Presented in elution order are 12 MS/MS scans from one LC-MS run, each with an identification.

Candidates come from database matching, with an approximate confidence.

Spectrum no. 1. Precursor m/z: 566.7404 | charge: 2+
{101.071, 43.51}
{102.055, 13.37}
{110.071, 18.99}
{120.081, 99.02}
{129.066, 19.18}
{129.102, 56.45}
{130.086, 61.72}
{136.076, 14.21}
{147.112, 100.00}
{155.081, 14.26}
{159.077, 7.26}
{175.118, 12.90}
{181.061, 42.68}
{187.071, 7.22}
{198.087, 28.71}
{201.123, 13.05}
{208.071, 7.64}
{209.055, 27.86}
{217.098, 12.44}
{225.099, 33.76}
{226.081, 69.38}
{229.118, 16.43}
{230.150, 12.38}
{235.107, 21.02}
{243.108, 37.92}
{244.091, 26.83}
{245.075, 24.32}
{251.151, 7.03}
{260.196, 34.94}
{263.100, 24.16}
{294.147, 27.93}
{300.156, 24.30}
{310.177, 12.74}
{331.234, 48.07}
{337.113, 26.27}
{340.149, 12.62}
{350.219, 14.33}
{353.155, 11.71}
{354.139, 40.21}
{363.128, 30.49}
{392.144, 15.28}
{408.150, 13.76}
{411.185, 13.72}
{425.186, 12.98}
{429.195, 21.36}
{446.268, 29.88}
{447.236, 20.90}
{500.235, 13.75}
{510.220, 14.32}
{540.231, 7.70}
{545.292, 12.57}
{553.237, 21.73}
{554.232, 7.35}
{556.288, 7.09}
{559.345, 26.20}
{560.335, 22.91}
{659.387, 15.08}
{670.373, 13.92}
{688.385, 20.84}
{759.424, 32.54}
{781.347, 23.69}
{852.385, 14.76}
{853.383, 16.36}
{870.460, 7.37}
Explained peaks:
* 147.11 = y1
* 120.08 = F immonium
* 130.09 = y1-NH3
* 129.10 = y1-H2O
* 294.15 = y2
* 263.10 = b2
* 235.11 = a2
* 392.14 = b3
* 510.22 = y4
* 102.06 = E immonium
* 545.29 = y5-CH4SO
* 230.15 = y2-CH4SO
Candidates:
1. FDEMVTDM(ox)K with an M+1 precursor, very high
Explained intensity: 29%; Cleavages seen: 5 of 8; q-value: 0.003; Neutral mass: 1131.466 Da (M+1 peak)

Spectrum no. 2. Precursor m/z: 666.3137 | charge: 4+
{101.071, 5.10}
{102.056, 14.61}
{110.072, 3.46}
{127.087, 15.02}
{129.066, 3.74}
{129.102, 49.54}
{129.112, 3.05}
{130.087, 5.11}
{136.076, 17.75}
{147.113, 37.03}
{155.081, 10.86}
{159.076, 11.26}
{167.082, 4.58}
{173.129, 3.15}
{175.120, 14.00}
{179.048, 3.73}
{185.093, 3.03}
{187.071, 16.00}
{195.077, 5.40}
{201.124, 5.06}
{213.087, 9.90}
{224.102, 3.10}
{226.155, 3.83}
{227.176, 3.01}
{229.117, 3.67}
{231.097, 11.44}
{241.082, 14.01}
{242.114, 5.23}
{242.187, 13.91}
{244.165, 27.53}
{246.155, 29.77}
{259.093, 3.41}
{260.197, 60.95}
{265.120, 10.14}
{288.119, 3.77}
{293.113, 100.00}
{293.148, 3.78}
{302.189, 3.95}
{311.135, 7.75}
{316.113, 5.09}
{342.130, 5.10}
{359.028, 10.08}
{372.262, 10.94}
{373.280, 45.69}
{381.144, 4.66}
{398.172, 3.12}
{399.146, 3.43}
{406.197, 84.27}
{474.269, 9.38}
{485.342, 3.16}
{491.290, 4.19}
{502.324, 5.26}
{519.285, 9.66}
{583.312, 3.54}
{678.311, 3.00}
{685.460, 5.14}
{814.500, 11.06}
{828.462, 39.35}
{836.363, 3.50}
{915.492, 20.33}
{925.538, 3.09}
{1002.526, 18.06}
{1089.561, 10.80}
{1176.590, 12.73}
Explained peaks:
* 129.10 = y1-H2O
* 147.11 = y1
* 244.17 = y2
* 102.06 = a1
* 241.08 = b2-H2O
* 231.10 = a2
* 814.50 = y7
* 372.26 = y3
* 685.46 = y6
* 130.09 = y1-NH3
* 101.07 = Q immonium
* 342.13 = b3-H2O
* 226.16 = y2-H2O
* 399.15 = b4-H2O
* 259.09 = b2
* 485.34 = y4
* 925.54 = y8-NH3
Candidates:
1. EETGEEADASKEQDEAQESIIKPK with an M+1 precursor, high
Explained intensity: 24%; Cleavages seen: 7 of 23; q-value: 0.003; Neutral mass: 2661.226 Da (M+1 peak)

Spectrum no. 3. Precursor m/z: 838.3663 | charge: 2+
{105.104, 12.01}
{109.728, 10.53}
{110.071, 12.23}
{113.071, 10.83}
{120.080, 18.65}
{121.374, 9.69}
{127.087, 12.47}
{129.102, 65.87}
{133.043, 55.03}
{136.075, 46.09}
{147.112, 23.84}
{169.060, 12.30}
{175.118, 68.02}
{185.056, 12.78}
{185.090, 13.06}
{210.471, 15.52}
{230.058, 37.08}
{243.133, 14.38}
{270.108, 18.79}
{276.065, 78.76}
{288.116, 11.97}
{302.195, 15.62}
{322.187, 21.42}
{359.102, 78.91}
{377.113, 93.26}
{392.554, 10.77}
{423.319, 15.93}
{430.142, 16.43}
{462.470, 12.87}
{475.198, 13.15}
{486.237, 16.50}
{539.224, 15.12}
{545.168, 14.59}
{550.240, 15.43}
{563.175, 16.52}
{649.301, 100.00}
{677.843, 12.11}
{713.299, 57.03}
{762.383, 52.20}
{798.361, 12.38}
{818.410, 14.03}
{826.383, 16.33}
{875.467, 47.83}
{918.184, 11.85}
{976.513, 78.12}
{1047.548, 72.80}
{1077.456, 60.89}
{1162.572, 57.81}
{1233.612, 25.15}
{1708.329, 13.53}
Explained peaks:
* 649.30 = y11 2+
* 377.11 = b3
* 359.10 = b3-H2O
* 276.07 = b2
* 976.51 = y8-CH4SO
* 1047.55 = y9-CH4SO
* 175.12 = y1
* 713.30 = y5
* 133.04 = a1
* 762.38 = y6-CH4SO
* 875.47 = y7-CH4SO
* 136.08 = Y immonium
* 1233.61 = y11-CH4SO
* 270.11 = internal DTA-H2O
* 563.18 = b5
* 486.24 = y4-CH4SO
* 430.14 = b4-H2O
* 826.38 = y6
* 550.24 = y4
* 545.17 = b5-H2O
* 288.12 = internal DTA
Candidates:
1. C(cam)DTADATLIYNNM(ox)R with an M+2 precursor, very high
Explained intensity: 63%; Cleavages seen: 7 of 13; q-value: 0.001; Neutral mass: 1674.718 Da (M+2 peak)

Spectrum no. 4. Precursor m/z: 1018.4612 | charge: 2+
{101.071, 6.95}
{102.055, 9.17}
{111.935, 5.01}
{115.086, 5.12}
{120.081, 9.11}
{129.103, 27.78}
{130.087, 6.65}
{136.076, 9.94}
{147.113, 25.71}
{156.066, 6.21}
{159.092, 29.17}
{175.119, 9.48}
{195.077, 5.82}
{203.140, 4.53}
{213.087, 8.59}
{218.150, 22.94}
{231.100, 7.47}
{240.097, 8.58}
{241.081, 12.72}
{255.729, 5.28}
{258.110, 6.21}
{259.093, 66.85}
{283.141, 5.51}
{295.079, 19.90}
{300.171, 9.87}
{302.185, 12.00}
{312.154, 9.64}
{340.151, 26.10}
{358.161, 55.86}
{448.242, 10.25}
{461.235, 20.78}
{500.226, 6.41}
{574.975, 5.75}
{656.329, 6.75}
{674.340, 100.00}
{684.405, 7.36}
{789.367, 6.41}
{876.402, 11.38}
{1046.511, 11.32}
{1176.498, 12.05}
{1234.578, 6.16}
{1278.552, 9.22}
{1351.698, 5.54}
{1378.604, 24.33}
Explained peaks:
* 674.34 = y6
* 259.09 = b2
* 358.16 = b3
* 159.09 = W immonium
* 129.10 = y1-H2O
* 340.15 = b3-H2O
* 147.11 = y1
* 1378.60 = y13
* 218.15 = y2
* 241.08 = b2-H2O
* 1176.50 = y11
* 876.40 = y8
* 448.24 = y4
* 300.17 = internal LW
* 102.06 = a1
* 213.09 = internal DP
* 231.10 = a2
* 656.33 = y6-H2O
* 130.09 = y1-NH3
* 789.37 = y7
Candidates:
1. EEVLWTTGNESDPETEAK with an M+1 precursor, very high
Explained intensity: 70%; Cleavages seen: 10 of 17; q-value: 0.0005; Neutral mass: 2034.908 Da (M+1 peak)

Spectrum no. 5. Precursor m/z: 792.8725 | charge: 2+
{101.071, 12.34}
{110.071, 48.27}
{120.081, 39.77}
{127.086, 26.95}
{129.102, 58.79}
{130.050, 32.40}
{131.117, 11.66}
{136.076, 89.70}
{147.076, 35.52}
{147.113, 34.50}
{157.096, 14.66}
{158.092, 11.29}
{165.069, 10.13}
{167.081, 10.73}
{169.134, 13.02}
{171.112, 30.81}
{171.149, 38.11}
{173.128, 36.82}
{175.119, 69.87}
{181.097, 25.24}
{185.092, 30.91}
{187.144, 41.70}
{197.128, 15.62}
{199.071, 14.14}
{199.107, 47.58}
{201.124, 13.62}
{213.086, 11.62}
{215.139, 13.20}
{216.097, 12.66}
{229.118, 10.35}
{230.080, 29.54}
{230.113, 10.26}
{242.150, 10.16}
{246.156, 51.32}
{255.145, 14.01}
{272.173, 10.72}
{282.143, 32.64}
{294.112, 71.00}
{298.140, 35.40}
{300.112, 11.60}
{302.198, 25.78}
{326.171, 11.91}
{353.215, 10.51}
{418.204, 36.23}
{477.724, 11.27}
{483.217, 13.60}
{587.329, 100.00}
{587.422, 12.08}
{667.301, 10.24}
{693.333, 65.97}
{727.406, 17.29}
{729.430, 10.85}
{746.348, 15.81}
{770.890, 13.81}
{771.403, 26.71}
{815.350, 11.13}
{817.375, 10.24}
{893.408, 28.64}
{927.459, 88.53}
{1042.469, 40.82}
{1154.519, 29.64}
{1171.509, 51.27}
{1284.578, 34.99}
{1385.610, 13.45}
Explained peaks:
* 136.08 = Y immonium
* 175.12 = y1
* 693.33 = y6
* 1171.51 = y10
* 199.11 = b2
* 1042.47 = y9
* 120.08 = F immonium
* 1284.58 = y11
* 282.14 = b3-H2O
* 171.11 = a2
* 181.10 = b2-H2O
* 1385.61 = y12
* 158.09 = y1-NH3
Candidates:
1. TPTIEDSFPGNYSR with an M+1 precursor, high
Explained intensity: 30%; Cleavages seen: 6 of 13; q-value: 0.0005; Neutral mass: 1583.730 Da (M+1 peak)

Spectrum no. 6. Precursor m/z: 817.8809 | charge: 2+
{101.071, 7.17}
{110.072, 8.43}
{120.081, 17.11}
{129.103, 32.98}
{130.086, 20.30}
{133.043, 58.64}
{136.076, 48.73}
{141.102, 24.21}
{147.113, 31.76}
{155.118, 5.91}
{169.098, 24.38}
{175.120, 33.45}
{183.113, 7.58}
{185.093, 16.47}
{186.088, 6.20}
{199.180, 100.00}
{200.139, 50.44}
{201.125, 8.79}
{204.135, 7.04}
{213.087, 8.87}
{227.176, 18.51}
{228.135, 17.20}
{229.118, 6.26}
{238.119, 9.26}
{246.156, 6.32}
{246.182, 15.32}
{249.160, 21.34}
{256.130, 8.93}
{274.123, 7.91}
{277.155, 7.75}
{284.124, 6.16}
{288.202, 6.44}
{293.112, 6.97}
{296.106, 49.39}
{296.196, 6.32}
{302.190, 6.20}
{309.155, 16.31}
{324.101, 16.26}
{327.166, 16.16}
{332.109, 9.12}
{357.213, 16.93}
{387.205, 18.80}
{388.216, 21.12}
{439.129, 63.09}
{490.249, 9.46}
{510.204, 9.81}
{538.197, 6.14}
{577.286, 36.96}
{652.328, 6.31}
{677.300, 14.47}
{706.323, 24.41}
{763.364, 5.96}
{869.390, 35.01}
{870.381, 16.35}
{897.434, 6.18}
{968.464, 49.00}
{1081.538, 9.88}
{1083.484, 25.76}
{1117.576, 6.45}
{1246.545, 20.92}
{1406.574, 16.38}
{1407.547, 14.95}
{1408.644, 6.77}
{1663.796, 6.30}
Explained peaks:
* 199.18 = a2
* 439.13 = internal C(cam)YD
* 133.04 = C(cam) immonium
* 968.46 = y8
* 136.08 = Y immonium
* 577.29 = y5
* 869.39 = y7
* 129.10 = y1-H2O
* 147.11 = y1
* 1083.48 = y9
* 706.32 = y6
* 1246.55 = y10
* 130.09 = y1-NH3
* 387.21 = b3
* 227.18 = b2
* 357.21 = y3-H2O
* 1406.57 = y11
* 246.18 = y2
* 490.25 = y4
* 332.11 = internal ESD
* 538.20 = internal C(cam)YDV
Candidates:
1. LIC(cam)YDVYESDEVK with an M+2 precursor, very high
Explained intensity: 54%; Cleavages seen: 10 of 12; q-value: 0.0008; Neutral mass: 1633.747 Da (M+2 peak)

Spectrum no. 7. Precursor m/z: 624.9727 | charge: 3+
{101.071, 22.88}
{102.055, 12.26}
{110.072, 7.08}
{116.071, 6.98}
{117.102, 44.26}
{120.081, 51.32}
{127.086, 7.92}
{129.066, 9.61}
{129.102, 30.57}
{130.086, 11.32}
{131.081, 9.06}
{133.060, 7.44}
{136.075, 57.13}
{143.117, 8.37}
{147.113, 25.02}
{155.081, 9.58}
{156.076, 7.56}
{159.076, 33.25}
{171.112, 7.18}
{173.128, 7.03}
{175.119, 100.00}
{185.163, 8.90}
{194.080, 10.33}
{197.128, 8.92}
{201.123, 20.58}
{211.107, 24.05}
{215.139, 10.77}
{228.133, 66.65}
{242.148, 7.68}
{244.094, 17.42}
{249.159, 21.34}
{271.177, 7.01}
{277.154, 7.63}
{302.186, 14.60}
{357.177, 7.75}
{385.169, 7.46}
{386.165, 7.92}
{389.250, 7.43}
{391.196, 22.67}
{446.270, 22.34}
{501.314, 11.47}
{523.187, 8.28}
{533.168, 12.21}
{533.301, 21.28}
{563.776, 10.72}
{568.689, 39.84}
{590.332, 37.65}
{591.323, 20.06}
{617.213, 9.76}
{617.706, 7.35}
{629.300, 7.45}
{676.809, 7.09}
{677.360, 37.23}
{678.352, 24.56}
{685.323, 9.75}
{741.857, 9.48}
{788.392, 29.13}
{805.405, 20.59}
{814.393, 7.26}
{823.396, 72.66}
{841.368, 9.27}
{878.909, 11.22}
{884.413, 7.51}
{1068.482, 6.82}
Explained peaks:
* 175.12 = y1
* 823.40 = y15 2+
* 228.13 = b2
* 136.08 = Y immonium
* 590.33 = y6
* 677.36 = y7
* 159.08 = internal GT
* 788.39 = y8-NH3
* 211.11 = b2-NH3
* 101.07 = Q immonium
* 391.20 = b3
* 446.27 = y4
* 249.16 = internal YL-CO
* 533.30 = y5
* 805.41 = y8
* 244.09 = internal QD
* 878.91 = y16-NH3 2+
* 215.14 = internal TI
* 563.78 = y11 2+
* 685.32 = y13 2+
* 741.86 = y14 2+
* 131.08 = internal GT-CO
* 197.13 = internal TI-H2O
* 357.18 = internal LQD
* 242.15 = internal LQ
* 277.15 = internal YL
* 389.25 = y3
* 814.39 = y15-H2O 2+
* 676.81 = y13-NH3 2+
* 271.18 = y2-NH3
* 1068.48 = b9
Candidates:
1. VQYLQDLADQSGSGTIR, carrying a sodium ion in place of a proton (+21.982 Da) at an undetermined site, high
Neutral mass: 1871.896 Da

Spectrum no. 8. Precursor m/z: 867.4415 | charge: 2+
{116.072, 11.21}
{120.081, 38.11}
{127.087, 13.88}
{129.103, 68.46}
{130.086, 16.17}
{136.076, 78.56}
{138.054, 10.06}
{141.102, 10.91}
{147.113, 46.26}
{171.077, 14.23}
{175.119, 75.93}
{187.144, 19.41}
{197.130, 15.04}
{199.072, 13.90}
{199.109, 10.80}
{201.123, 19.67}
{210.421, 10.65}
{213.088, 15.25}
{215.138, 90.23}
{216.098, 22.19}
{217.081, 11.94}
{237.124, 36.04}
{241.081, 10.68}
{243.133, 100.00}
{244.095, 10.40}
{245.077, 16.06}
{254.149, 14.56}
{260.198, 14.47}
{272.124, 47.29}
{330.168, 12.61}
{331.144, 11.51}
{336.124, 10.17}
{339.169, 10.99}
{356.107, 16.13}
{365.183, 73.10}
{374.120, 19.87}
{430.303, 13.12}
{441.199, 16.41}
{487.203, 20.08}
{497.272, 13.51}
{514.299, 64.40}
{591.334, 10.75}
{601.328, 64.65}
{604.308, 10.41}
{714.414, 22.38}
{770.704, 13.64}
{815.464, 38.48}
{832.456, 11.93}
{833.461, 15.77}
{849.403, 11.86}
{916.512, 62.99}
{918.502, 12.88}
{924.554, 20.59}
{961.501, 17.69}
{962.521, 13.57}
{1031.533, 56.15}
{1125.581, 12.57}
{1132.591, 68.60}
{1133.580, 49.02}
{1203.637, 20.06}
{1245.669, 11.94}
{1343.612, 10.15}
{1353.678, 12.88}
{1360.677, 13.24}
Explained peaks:
* 243.13 = b2
* 215.14 = a2
* 175.12 = y1
* 1132.59 = y10
* 601.33 = y5
* 514.30 = y4
* 916.51 = y8
* 1031.53 = y9
* 815.46 = y7
* 714.41 = y6
* 487.20 = b4
* 374.12 = internal EED
* 201.12 = internal LS
* 356.11 = internal EED-H2O
* 245.08 = internal ED
* 199.07 = internal TD-H2O
* 497.27 = y4-NH3
* 1360.68 = y12
* 330.17 = internal DLT
* 1245.67 = y11
* 217.08 = internal TD
Candidates:
1. IEEDLTDTTLSPLER with an M+2 precursor, very high
Explained intensity: 47%; Cleavages seen: 11 of 14; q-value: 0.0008; Neutral mass: 1732.868 Da (M+2 peak)

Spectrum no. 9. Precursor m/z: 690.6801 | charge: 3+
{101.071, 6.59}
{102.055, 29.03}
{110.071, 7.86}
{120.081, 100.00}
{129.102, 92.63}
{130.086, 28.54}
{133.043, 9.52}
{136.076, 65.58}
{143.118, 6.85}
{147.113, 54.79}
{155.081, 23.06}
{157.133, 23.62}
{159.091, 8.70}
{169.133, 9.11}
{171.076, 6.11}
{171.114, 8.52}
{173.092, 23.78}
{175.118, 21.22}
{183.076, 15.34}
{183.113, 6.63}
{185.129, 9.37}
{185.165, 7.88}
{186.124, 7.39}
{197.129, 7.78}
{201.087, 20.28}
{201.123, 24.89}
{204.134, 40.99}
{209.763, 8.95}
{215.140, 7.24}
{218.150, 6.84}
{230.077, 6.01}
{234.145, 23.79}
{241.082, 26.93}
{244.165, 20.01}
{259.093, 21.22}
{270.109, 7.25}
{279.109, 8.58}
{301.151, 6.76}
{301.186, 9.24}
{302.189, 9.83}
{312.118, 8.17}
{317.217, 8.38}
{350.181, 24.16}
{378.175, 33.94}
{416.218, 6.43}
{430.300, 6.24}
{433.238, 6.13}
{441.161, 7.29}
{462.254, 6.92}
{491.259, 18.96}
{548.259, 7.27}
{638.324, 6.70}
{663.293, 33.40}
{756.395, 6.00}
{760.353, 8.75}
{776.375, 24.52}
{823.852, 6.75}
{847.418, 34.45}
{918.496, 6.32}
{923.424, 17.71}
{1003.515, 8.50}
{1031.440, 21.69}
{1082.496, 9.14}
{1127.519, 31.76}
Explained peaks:
* 129.10 = y1-H2O
* 147.11 = y1
* 204.13 = y2
* 102.06 = a1
* 130.09 = y1-NH3
* 173.09 = a2
* 201.09 = b2
* 183.08 = b2-H2O
* 317.22 = y3
* 312.12 = b3-H2O
* 110.07 = H immonium
* 186.12 = y2-H2O
* 441.16 = b4-H2O
* 101.07 = Q immonium
* 430.30 = y4
* 756.40 = y14 2+
Candidates:
1. EAEEVLAMQGHEVTDIIGK with an M+1 precursor, high
Explained intensity: 31%; Cleavages seen: 6 of 18; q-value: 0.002; Neutral mass: 2069.018 Da (M+1 peak)

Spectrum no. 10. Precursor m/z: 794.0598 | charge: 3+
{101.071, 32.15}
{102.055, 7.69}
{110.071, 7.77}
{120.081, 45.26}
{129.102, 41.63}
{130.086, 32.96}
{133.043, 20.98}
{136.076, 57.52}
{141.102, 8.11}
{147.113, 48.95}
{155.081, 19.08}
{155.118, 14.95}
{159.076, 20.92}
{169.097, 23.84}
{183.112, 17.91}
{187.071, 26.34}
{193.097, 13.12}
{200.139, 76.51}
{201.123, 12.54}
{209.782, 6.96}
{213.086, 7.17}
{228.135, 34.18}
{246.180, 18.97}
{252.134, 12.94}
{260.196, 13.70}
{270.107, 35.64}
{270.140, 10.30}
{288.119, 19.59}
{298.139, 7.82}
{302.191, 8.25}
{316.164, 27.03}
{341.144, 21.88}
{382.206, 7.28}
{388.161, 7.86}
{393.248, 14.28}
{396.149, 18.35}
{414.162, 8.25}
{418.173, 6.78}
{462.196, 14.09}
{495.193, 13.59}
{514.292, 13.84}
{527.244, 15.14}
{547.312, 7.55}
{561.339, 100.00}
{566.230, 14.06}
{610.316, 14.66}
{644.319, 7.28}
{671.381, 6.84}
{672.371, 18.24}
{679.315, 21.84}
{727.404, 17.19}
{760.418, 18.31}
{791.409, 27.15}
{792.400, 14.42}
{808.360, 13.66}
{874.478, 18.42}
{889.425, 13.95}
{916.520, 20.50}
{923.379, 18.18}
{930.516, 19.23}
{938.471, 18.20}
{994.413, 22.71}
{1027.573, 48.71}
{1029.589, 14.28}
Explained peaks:
* 136.08 = Y immonium
* 147.11 = y1
* 1027.57 = y10
* 129.10 = y1-H2O
* 270.11 = b3-H2O
* 130.09 = y1-NH3
* 101.07 = Q immonium
* 187.07 = b2
* 341.14 = b4-H2O
* 159.08 = a2
* 288.12 = b3
* 930.52 = y9
* 760.42 = y7
* 610.32 = internal PGLNVE
* 889.43 = b9
* 514.29 = y10 2+
* 260.20 = y2
* 201.12 = y4-NH3 2+
* 102.06 = E immonium
* 547.31 = y5
* 382.21 = internal PGLN
* 418.17 = internal GM(ox)NV
Candidates:
1. DATALGM(ox)NVQGYDPGLNVESALK with an M+1 precursor, high
Explained intensity: 39%; Cleavages seen: 9 of 22; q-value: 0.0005; Neutral mass: 2379.158 Da (M+1 peak)

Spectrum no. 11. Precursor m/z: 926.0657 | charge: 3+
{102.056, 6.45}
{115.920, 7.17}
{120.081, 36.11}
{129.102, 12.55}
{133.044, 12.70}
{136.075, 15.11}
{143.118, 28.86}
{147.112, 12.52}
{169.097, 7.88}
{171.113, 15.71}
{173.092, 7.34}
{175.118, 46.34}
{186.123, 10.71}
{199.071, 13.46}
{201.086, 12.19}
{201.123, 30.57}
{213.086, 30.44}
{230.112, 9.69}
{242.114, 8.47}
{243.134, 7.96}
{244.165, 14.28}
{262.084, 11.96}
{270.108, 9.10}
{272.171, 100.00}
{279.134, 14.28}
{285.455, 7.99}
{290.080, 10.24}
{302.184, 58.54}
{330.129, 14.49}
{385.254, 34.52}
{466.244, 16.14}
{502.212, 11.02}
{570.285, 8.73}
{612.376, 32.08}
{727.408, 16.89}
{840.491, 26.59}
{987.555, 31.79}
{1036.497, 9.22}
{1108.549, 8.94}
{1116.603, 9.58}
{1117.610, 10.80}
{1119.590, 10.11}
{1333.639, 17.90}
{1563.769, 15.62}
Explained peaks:
* 272.17 = y2
* 175.12 = y1
* 120.08 = F immonium
* 385.25 = y3
* 612.38 = y5
* 987.56 = y8
* 213.09 = internal PD
* 840.49 = y7
* 727.41 = y6
* 133.04 = a1
* 262.08 = a2
* 1117.61 = y9 isotope
* 290.08 = b2
* 1116.60 = y9
* 102.06 = E immonium
Candidates:
1. C(cam)ESAM(ox)SGSQSPDTSGC(cam)EFIDNILPR with an M+2 precursor, high
Explained intensity: 50%; Cleavages seen: 9 of 24; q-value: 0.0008; Neutral mass: 2775.175 Da (M+2 peak)

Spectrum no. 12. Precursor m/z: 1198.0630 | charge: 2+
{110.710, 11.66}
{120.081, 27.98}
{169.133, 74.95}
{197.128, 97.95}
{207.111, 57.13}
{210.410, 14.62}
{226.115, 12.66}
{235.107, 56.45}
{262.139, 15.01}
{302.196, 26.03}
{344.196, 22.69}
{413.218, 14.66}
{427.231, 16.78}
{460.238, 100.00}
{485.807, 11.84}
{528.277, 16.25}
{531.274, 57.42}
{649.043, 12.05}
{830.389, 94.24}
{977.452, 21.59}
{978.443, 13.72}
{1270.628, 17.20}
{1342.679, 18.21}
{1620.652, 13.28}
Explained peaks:
* 460.24 = y4
* 197.13 = internal VP
* 830.39 = y8
* 169.13 = internal VP-CO
* 531.27 = y5
* 207.11 = a2
* 235.11 = b2
* 120.08 = F immonium
* 344.20 = internal FVP
* 977.45 = y9
* 262.14 = y2
* 413.22 = b4-H2O
Candidates:
1. SFVPVFTTYTDSAFPSDAPTDK with an M+2 precursor, high
Explained intensity: 78%; Cleavages seen: 6 of 21; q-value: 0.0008; Neutral mass: 2394.111 Da (M+2 peak)

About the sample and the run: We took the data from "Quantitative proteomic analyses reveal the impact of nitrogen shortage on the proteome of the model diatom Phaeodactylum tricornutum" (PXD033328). Sampled organism(s): Phaeodactylum tricornutum. The sample: strain: Pt1 CCMP2561; material: cells; time: 7 days. The peptides result from digestion with trypsin. Which instrument and fragmentation? Q Exactive HF and HCD.